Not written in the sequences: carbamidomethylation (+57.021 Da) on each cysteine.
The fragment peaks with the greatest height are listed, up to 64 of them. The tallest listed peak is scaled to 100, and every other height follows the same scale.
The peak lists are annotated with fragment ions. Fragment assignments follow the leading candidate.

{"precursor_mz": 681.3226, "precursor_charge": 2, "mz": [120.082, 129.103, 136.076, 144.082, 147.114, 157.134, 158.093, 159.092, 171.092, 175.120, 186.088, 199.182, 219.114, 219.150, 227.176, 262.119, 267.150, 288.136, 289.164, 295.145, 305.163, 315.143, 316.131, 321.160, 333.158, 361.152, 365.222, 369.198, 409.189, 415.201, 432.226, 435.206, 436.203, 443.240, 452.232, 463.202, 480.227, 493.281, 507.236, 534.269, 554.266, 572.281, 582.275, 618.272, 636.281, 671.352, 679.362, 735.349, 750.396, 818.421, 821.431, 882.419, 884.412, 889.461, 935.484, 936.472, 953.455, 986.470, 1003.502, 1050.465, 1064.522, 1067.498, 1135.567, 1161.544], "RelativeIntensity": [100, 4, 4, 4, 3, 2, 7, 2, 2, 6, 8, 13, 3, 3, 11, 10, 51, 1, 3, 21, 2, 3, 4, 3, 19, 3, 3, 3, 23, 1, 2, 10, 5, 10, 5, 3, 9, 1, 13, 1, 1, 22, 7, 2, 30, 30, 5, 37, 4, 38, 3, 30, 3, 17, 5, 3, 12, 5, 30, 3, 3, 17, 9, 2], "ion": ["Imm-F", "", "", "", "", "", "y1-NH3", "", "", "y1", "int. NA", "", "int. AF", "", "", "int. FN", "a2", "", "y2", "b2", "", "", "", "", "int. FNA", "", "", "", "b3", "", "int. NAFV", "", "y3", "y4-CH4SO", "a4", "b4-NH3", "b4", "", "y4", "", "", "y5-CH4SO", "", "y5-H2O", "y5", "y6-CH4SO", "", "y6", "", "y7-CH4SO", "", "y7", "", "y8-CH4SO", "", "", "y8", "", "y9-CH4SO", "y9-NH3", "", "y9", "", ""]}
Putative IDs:
  FFNAFVEAM(+15.99)NR (prob. 0.99)
Modified residues: oxidation on M9 | Formula: C62H88N16O17S | Monoisotopic mass: 1360.6234 Da | Error: +5.3 ppm | Matched intensity: 81% | Cleavages seen: 9 of 10 | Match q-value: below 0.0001 | Residues the ladder does not order: none

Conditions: The sample under study is from Arabidopsis thaliana. The sample: strain: Col-0; genotype: wild type; material: seedlings (cotyledons); treatment: lincomycin; time: 6 days after sowing; extract: soluble protein fraction. Digestion protease: trypsin. For these measurements the instrument was Q Exactive.